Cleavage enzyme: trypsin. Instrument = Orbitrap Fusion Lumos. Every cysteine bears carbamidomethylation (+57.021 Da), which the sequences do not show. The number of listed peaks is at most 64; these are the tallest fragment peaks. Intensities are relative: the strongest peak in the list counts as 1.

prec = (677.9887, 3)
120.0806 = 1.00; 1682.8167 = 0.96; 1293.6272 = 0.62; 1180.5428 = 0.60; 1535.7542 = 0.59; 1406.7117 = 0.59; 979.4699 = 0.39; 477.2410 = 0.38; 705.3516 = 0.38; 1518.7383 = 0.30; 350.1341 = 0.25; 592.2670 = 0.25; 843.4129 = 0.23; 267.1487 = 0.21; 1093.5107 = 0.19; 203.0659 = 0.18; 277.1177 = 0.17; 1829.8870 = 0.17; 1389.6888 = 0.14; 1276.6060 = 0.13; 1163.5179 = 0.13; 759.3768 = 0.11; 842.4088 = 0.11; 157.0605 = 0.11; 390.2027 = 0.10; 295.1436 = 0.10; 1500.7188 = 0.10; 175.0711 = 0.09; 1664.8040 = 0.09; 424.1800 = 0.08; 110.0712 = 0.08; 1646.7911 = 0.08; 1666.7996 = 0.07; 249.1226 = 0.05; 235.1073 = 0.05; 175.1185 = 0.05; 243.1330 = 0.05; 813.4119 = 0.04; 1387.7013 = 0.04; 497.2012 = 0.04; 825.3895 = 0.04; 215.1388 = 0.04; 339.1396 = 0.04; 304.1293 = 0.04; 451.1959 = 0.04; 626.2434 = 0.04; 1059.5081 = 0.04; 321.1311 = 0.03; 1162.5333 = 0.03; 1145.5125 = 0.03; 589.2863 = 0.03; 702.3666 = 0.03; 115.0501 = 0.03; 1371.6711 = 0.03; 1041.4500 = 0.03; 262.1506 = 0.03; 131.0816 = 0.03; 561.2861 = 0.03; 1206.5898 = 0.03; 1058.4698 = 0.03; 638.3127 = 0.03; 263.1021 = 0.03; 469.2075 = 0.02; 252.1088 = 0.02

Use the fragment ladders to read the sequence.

A precursor at m/z 677.9887 with charge 3+ means a neutral mass of 2030.944 Da.

For the y series, read from the C-terminus and start from water plus a proton (19.018):
y1 175.1185: +156.1007 = R
y2 262.1506: +87.0321 = S
y4 477.2410: +215.0904 = possibly N + T, or Q + S (order not shown)
y5 592.2670: +115.0260 = D
y6 705.3516: +113.0846 = L/I
y7 842.4088: +137.0572 = H
y8 979.4699: +137.0611 = H
y9 1093.5107: +114.0408 = N
y10 1180.5428: +87.0321 = S
y11 1293.6272: +113.0844 = L/I
y12 1406.7117: +113.0845 = L/I
y13 1535.7542: +129.0425 = E
y14 1682.8167: +147.0625 = F
y15 1829.8870: +147.0703 = F
Going from the last y ion to the whole peptide (MH+): 202.06 = possibly A + M, or D + S (order not shown)

In the b series, reading runs from the N-terminus and begins at a proton (1.007):
b2 203.0659: +202.0586 = possibly A + M, or D + S (order not shown)
b3 350.1341: +147.0682 = F
b4 497.2012: +147.0671 = F
b5 626.2434: +129.0422 = E

So far the sequence reads <202.0586>FFELLSNHHLD<215.0904>SR, with masses in place of the unread parts. L stands for leucine or isoleucine, which have the same mass.

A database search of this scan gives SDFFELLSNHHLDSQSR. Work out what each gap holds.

202.0586 = SD (calculated 202.059)
215.0904 = SQ (calculated 215.091)
The peptide's calculated mass is 2030.945 Da.

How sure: 99%
Interpreted peaks: 175.1185 is y_1 +R, 262.1506 is y_2 +S, 477.2410 is y_4 +SQ, 592.2670 is y_5 +D, 705.3516 is y_6 +L, 842.4088 is y_7 +H, 979.4699 is y_8 +H, 1093.5107 is y_9 +N, 1180.5428 is y_10 +S, 1293.6272 is y_11 +L, 1406.7117 is y_12 +L, 1535.7542 is y_13 +E, 1682.8167 is y_14 +F, 1829.8870 is y_15 +F, 203.0659 is b_2 +SD, 350.1341 is b_3 +F, 497.2012 is b_4 +F, 626.2434 is b_5 +E, 825.3895 is y_7-NH3, 1162.5333 is y_10-H2O, 1163.5179 is y_10-NH3, 1276.6060 is y_11-NH3, 638.3127 is y_11-H2O^2+, 1389.6888 is y_12-NH3, 1518.7383 is y_13-NH3, 759.3768 is y_13-H2O^2+, 1664.8040 is y_14-H2O, 175.0711 is a_2, 469.2075 is a_4, 215.1388 is internal-EL-CO, 235.1073 is internal-DF-CO, 243.1330 is internal-EL, 249.1226 is internal-FE-CO, 252.1088 is internal-NH, 263.1021 is internal-DF, 267.1487 is internal-FF-CO, 277.1177 is internal-FE, 295.1436 is internal-FF, 321.1311 is internal-SNH-H2O, 339.1396 is internal-SNH, 390.2027 is internal-FEL, 110.0712 is imm(H), 120.0806 is imm(F)